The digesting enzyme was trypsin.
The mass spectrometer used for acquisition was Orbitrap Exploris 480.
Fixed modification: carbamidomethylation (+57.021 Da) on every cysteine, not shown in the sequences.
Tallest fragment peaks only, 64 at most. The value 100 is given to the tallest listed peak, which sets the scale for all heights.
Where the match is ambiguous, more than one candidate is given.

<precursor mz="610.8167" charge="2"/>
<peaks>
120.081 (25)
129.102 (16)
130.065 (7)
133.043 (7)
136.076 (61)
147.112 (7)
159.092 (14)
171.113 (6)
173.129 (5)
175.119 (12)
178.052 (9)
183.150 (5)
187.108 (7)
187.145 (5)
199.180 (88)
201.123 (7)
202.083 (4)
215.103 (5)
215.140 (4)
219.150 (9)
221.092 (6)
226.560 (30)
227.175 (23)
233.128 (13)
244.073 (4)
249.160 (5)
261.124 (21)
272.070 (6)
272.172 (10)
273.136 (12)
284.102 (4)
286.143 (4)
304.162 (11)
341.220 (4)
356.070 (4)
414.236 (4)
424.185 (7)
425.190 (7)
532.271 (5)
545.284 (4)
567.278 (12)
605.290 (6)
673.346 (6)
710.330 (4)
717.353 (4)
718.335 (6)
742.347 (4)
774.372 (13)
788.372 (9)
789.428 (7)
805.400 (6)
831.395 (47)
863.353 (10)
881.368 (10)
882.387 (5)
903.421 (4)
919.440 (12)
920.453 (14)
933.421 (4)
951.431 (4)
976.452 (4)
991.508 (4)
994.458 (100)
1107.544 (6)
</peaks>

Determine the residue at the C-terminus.
Leucine or isoleucine, L/I.

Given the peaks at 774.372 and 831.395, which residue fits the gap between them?
They sit 57.023 apart, and that matches glycine (G) (residue mass 57.021).

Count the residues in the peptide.
11 amino acid residues.

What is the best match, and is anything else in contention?
LIYGGNAREDL (confidence 99%)

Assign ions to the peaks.
136.076 imm(Y), 199.180 a2+, 221.092 internal YG, 227.175 b2+, 532.271 y4+, 717.353 y6+, 774.372 y7+, 831.395 y8+, 976.452 y9-H2O+, 994.458 y9+, 1107.544 y10+